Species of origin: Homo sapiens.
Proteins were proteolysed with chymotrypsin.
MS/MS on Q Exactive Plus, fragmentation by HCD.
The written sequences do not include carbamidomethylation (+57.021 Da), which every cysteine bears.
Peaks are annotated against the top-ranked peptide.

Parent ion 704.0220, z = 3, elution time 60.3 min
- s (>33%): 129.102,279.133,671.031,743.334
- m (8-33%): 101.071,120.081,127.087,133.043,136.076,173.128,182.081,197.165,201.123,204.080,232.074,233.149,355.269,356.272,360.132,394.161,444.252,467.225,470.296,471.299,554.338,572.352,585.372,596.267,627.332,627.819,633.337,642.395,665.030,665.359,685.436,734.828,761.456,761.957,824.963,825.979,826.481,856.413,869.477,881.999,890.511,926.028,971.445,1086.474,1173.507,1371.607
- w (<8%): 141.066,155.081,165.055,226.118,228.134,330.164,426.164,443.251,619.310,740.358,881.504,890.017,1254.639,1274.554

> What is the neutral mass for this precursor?
From (m/z − 1.00728) × 3 we get 2109.044 Da.

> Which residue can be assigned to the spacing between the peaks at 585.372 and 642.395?
The residue matching the gap of 57.023 is glycine (G), residue mass 57.021.

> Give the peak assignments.
182.081	y1 +Y
467.225	y3 +RE
596.267	y4 +E
743.334	y5 +F
856.413	y6 +I
971.445	y7 +D
1086.474	y8 +D
1173.507	y9 +S
1274.554	y10 +T
1371.607	y11 +P
734.828	y12 2+ +P
129.102	b2 2+ +KK
585.372	b5 +TVQ
642.395	b6 +G
1254.639	b12
627.819	b12 2+
619.310	b12-NH3 2+
101.071	imm(Q)
120.081	imm(F)
136.076	imm(Y)

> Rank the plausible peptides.
  KKTVQGPPTSDDIFEREY (prob. 99%)